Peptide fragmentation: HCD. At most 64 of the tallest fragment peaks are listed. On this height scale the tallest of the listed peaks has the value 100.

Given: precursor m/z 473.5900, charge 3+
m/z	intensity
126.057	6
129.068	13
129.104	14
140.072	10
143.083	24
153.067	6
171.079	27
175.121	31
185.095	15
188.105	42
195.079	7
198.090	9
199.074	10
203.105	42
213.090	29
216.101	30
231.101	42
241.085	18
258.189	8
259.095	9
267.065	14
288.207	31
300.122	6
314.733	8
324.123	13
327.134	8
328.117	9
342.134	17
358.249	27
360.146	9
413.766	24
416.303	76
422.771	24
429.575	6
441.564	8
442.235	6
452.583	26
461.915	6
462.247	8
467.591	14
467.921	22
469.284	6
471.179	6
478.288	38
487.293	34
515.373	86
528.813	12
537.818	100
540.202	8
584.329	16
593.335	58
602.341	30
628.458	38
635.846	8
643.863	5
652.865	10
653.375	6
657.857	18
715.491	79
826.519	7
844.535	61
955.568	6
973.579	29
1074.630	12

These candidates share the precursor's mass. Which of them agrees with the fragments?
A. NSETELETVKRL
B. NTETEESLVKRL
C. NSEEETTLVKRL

Answer: B
Compare the matched b and y ions: 5 for A, 17 for B and 7 for C.

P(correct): 99%
Assigned peaks:
| m/z | ion |
|---|---|
| 537.818 | y9 2+ |
| 515.373 | y4 |
| 715.491 | y6 |
| 416.303 | y3 |
| 844.535 | y7 |
| 593.335 | y10-H2O 2+ |
| 188.105 | a2 |
| 231.101 | int TE |
| 203.105 | int TE-CO |
| 478.288 | y8-H2O 2+ |
| 628.458 | y5 |
| 487.293 | y8 2+ |
| 288.207 | y2 |
| 602.341 | y10 2+ |
| 216.101 | b2 |
| 973.579 | y8 |
| 213.090 | int TE-H2O |
| 358.249 | y6 2+ |
| 422.771 | y7 2+ |
| 413.766 | y7-H2O 2+ |
| 467.921 | prec-NH3 3+ |
| 241.085 | int EE-H2O |
| 342.134 | int ETE-H2O |
| 467.591 | prec-H2O 3+ |
| 1074.630 | y9 |
| 528.813 | y9-H2O 2+ |
| 652.865 | y11 2+ |
| 199.074 | b2-NH3 |
| 360.146 | int ETE |
| 198.090 | b2-H2O |
| 259.095 | int EE |
| 328.117 | b3-NH3 |
| 258.189 | y4 2+ |
| 314.733 | y5 2+ |
| 327.134 | b3-H2O |
| 826.519 | y7-H2O |
| 955.568 | y8-H2O |
| 643.863 | y11-H2O 2+ |